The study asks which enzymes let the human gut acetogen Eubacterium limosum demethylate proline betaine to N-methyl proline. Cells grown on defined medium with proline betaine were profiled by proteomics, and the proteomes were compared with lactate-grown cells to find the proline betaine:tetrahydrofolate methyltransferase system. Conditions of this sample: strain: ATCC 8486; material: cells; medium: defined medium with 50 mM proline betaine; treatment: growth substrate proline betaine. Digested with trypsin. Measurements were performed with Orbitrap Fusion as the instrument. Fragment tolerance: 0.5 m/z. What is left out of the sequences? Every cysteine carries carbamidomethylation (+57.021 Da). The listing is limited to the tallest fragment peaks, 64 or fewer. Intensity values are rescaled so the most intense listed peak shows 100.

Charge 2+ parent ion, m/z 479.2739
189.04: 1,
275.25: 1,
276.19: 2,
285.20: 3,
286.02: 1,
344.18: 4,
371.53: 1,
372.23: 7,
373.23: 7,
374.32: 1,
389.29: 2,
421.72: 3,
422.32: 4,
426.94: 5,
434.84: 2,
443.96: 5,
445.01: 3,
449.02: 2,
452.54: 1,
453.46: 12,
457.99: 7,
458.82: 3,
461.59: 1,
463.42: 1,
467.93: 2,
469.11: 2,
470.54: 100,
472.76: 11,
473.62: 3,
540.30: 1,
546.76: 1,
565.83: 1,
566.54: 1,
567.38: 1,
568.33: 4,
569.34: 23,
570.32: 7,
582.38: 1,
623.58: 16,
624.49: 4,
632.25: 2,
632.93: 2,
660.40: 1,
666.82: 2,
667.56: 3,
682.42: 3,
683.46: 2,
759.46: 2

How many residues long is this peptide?
8 amino acid residues.

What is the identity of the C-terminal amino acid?
That is lysine (K).

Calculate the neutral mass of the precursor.
956.533 Da [(m/z − 1.00728) × 2].

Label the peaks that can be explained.
y3 373.23, y5 569.34, y5^2+ 285.20, b3 389.29, b3-17 372.23, b5-17 568.33, parent-18^2+ 470.54, y3 isotope 374.32, y5 isotope 570.32

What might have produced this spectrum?
QFIPVPEK - 98%